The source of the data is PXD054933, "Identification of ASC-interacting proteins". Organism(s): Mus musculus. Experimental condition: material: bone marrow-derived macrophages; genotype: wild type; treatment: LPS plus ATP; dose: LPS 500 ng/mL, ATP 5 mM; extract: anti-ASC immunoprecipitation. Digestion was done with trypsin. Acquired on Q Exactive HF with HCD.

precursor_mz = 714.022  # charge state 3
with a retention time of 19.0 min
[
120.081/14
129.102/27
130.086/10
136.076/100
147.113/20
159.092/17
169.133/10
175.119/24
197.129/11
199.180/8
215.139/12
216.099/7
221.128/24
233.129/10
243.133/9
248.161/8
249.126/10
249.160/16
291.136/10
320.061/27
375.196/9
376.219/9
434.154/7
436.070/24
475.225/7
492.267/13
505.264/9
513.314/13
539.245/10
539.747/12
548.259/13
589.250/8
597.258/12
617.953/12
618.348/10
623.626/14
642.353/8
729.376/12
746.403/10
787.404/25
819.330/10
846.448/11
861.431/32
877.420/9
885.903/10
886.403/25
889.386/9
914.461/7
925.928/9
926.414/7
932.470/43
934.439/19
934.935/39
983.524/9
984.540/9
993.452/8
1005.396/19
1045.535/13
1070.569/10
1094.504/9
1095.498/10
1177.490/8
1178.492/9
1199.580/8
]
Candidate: QK[+58.0055]HSQAVEELADQLEQTK (0.65)
Peak annotations:
[
120.081/14 unknown
129.102/27 y1-18
130.086/10 y1-17
136.076/100 unknown
147.113/20 y1
159.092/17 unknown
169.133/10 unknown
175.119/24 unknown
197.129/11 unknown
199.180/8 unknown
215.139/12 unknown
216.099/7 unknown
221.128/24 unknown
233.129/10 unknown
243.133/9 unknown
248.161/8 y2
249.126/10 unknown
249.160/16 unknown
291.136/10 unknown
320.061/27 unknown
375.196/9 unknown
376.219/9 y3
434.154/7 unknown
436.070/24 unknown
475.225/7 b8-17^2
492.267/13 unknown
505.264/9 y4
513.314/13 unknown
539.245/10 b9-18^2
539.747/12 b9-17^2
548.259/13 b9^2
589.250/8 unknown
597.258/12 unknown
617.953/12 unknown
618.348/10 y5
623.626/14 unknown
642.353/8 unknown
729.376/12 y6-17
746.403/10 y6
787.404/25 unknown
819.330/10 unknown
846.448/11 unknown
861.431/32 y7
877.420/9 unknown
885.903/10 unknown
886.403/25 unknown
889.386/9 unknown
914.461/7 y8-18
925.928/9 unknown
926.414/7 unknown
932.470/43 y8
934.439/19 unknown
934.935/39 unknown
983.524/9 unknown
984.540/9 unknown
993.452/8 unknown
1005.396/19 unknown
1045.535/13 y9
1070.569/10 unknown
1094.504/9 unknown
1095.498/10 b9
1177.490/8 unknown
1178.492/9 unknown
1199.580/8 unknown
]